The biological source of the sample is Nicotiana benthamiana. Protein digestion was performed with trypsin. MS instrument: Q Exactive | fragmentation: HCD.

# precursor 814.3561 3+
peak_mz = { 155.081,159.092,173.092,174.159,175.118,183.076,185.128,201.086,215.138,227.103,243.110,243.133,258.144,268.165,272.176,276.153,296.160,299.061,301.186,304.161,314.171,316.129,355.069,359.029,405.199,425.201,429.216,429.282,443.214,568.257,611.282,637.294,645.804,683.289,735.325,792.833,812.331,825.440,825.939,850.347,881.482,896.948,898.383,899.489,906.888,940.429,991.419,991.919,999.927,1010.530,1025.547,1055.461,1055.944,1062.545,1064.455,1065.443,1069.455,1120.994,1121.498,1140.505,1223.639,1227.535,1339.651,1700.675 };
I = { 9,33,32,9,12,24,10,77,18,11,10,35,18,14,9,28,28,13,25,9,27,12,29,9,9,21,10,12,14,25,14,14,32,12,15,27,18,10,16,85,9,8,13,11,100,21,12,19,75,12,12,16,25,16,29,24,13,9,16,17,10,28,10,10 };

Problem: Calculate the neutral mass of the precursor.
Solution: The calculation (m/z − 1.00728) × 3 returns 2440.046 Da.

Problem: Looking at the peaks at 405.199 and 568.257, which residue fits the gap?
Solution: Delta = 163.058; match: tyrosine (Y) (residue mass 163.063).

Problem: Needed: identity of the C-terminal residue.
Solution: The residue is lysine (K).

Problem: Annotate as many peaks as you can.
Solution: {"276.15": "y(2) +EK", "405.20": "y(3) +E", "568.26": "y(4) +Y", "683.29": "y(5) +D", "812.33": "y(6) +E", "940.43": "y(7) +K", "1069.46": "y(8) +E", "1140.51": "y(9) +A", "1227.54": "y(10) +S", "735.33": "y(12)++ +NQ", "792.83": "y(13)++ +D", "850.35": "y(14)++ +D", "906.89": "y(15)++ +L", "999.93": "y(16)++ +W", "1064.46": "y(17)++ +E", "1120.99": "y(18)++ +L", "201.09": "b(2) +EA", "314.17": "b(3) +L", "443.21": "b(4) +E", "258.14": "y(2)-H2O", "898.38": "y(15)-NH3++", "991.42": "y(16)-NH3++", "1055.46": "y(17)-H2O++", "1055.94": "y(17)-NH3++", "183.08": "b(2)-H2O", "296.16": "b(3)-H2O", "425.20": "b(4)-H2O", "611.28": "b(5)-H2O", "173.09": "a(2)", "185.13": "int AL", "215.14": "int LE-CO", "243.11": "int NQ", "243.13": "int LE", "316.13": "int EW", "429.22": "int LEW", "159.09": "immonium W", "991.92": "y(16)-NH3++ isotope", "1121.50": "y(18)++ isotope"}

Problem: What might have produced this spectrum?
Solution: EALEWLDDNQSAEKEDYEEK (confidence 99%)
Apparently also in the isolation window: GTGTANQC(cam)PTIDGGVESFAFKPGK (3+, m/z 813.72): y(3) 301.19, y(4) 429.28, y(8) 881.48, y(9) 1010.53, y(12) 1223.64